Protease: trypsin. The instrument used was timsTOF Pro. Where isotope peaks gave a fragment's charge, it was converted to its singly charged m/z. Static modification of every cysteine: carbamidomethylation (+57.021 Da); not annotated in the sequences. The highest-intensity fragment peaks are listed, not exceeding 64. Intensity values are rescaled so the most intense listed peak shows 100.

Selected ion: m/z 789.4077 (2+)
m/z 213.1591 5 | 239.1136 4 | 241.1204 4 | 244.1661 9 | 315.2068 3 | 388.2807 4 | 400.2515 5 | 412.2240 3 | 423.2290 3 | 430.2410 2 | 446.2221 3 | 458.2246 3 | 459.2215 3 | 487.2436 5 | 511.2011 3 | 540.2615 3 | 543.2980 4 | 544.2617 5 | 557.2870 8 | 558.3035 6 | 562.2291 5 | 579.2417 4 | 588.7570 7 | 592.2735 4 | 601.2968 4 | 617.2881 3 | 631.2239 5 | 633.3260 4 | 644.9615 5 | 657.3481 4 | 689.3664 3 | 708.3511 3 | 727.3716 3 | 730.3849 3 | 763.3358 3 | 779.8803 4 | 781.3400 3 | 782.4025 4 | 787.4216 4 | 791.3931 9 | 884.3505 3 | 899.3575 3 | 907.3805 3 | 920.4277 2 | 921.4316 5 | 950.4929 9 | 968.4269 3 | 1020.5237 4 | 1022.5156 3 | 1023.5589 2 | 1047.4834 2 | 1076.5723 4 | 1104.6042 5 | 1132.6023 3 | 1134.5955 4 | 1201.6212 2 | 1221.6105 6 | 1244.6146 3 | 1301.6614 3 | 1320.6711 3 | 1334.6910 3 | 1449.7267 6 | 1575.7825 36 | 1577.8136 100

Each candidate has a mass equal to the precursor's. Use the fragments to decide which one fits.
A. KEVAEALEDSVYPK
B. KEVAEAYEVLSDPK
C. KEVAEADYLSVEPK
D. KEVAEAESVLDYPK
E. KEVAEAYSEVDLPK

Candidate B. Matched b and y ions per candidate: 7 for A, 11 for B, 6 for C, 6 for D and 8 for E.

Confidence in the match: near certain, 99%
Ion assignments:
b2-17	241.1204
y2	244.1661
y4	446.2221
b5-17	540.2615
b5	557.2870
b11-18^2	601.2968
y7	787.4216
b7	791.3931
b8	920.4277
y8	950.4929
b10	1132.6023
b11-18	1201.6212
y11	1221.6105
y12	1320.6711
y13	1449.7267
parent	1577.8136